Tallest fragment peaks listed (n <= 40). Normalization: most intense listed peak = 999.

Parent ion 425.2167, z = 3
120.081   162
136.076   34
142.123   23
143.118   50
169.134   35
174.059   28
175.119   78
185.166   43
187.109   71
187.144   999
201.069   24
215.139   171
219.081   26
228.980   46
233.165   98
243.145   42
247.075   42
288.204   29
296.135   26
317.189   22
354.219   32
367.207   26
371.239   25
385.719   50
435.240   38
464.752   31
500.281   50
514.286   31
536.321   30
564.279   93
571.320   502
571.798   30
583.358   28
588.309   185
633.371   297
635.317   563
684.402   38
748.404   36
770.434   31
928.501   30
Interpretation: MDVSAHPFTIR
Probability: 99%
PTMs: none
Calculated monoisotopic mass: 1272.6285 Da
Intensity explained: 22%
Bond coverage: 8 of 10
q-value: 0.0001
Neutral mass: 1272.628 Da
Annotation:
175.119: y1+
288.204: y2+
536.321: y4+
633.371: y5+
317.189: y5++
770.434: y6+
385.719: y6++
928.501: y8+
464.752: y8++
514.286: y9++
571.798: y10++
247.075: b2+
371.239: y3-H2O+
219.081: a2+
296.135: int SAH
120.081: Imm-F
Further peaks fit a co-eluting peptide: TLAEM(ox)LR, charge 2, m/z 425.23; its peaks: b2+ 215.139, y3+ 435.240, y4+ 564.279, y5+ 635.317, y6+ 748.404

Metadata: The protease used was trypsin. Precursors were fragmented using HCD; instrument: Orbitrap Exploris 480.